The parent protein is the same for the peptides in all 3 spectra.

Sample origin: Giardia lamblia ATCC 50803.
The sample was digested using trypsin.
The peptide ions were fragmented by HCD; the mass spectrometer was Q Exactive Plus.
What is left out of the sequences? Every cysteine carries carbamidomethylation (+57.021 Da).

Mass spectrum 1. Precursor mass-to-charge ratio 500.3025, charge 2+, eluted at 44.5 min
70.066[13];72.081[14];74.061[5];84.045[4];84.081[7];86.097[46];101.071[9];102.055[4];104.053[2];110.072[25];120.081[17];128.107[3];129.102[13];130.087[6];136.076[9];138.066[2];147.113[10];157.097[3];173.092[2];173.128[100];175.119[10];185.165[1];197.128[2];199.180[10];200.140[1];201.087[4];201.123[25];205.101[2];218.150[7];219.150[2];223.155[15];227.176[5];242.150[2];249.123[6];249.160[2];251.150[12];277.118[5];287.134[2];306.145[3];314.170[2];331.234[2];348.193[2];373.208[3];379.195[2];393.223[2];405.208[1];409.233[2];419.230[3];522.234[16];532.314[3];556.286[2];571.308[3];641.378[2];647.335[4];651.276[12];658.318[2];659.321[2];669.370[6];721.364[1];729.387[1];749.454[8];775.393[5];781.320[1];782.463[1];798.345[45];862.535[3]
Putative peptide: HLAAYLLAK [0.99]
Fragment ions: imm(K-17) = 84.081 | imm(L/I) = 86.097 | imm(H) = 110.072 | y1-18 = 129.102 | y1-17 = 130.087 | imm(Y) = 136.076 | y1 = 147.113 | y2-18 = 200.140 | y2-17 = 201.123 | y2 = 218.150 | a2 = 223.155 | b2 = 251.150 | AAY internal = 306.145 | y3 = 331.234 | AYL internal = 348.193 | b4 = 393.223 | LAAY internal = 419.230 | b5 = 556.286 | a6 = 641.378 | b6 = 669.370 | y7 = 749.454 | y8 = 862.535

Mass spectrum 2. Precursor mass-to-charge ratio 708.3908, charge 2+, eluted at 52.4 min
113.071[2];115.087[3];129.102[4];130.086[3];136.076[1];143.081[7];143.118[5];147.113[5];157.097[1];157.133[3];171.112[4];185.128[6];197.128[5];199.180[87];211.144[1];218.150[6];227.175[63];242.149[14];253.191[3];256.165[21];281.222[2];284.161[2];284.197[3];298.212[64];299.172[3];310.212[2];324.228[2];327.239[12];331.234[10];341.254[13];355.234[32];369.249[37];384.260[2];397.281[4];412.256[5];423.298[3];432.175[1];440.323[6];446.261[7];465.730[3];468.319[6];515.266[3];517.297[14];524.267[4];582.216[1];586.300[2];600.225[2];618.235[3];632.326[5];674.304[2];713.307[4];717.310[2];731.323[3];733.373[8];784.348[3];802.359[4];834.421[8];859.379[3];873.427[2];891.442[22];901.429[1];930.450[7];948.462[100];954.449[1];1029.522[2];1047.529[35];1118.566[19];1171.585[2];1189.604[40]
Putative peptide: IIAAVGGTTDADLAK [0.99]
Fragment ions: AA-28 internal = 115.087 | y1-18 = 129.102 | y1-17 = 130.086 | AA internal = 143.081 | AV-28 internal = 143.118 | y1 = 147.113 | VG internal = 157.097 | IA-28 internal = 157.133 | AV internal = 171.112 | IA internal = 185.128 | a2 = 199.180 | y2 = 218.150 | b2 = 227.175 | AAV internal = 242.149 | IAA internal = 256.165 | b3 = 298.212 | AAVG internal = 299.172 | y3 = 331.234 | a4 = 341.254 | IAAV internal = 355.234 | b4 = 369.249 | a5 = 440.323 | y4 = 446.261 | y10-18^2+ = 465.730 | b5 = 468.319 | y11-18^2+ = 515.266 | y5 = 517.297 | y11^2+ = 524.267 | y13-18^2+ = 586.300 | y6 = 632.326 | y7 = 733.373 | y8 = 834.421 | y9-18 = 873.427 | y9 = 891.442 | y10-18 = 930.450 | y10 = 948.462 | y11-18 = 1029.522 | y11 = 1047.529 | y12 = 1118.566 | y13-18 = 1171.585 | y13 = 1189.604

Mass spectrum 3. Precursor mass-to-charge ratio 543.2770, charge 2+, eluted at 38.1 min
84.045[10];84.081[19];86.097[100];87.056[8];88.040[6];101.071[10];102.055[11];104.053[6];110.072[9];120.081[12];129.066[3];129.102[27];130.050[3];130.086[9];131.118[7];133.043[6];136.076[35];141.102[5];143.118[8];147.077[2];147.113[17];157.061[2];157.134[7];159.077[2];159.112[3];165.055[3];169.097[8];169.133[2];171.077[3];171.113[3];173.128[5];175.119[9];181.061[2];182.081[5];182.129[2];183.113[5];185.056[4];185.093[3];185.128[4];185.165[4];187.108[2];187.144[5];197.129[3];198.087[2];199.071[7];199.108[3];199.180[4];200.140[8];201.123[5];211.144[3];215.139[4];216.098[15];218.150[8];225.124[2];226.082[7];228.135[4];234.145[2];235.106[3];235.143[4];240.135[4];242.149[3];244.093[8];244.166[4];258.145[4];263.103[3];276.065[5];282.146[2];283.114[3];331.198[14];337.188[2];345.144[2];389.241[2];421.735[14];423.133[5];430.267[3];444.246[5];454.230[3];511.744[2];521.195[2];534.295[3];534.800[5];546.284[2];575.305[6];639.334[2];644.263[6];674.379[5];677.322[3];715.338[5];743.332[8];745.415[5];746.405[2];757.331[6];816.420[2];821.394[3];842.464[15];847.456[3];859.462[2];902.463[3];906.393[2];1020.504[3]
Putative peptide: NEPAVADIEK [0.99]
Fragment ions: imm(E-18) = 84.045 | imm(K-17) = 84.081 | imm(L/I) = 86.097 | a1 = 87.056 | imm(D) = 88.040 | imm(E) = 102.055 | y1-18 = 129.102 | y1-17 = 130.086 | y1 = 147.113 | a2 = 216.098 | b2-18 = 226.082 | AVA internal = 242.149 | b2 = 244.093 | y2-18 = 258.145 | y3 = 389.241 | y8^2+ = 421.735 | PAVAD internal = 454.230 | y5 = 575.305 | y6 = 674.379 | y7 = 745.415 | y8 = 842.464

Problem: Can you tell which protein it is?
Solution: Ribosomal protein P2 (GL50803_0016588, A8BCP0, Giardia intestinalis).

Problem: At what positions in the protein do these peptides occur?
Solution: HLAAYLLAK (3-11), NEPAVADIEK (16-25), IIAAVGGTTDADLAK (26-40).

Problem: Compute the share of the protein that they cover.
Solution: 34 of the 122 residues, or 28%.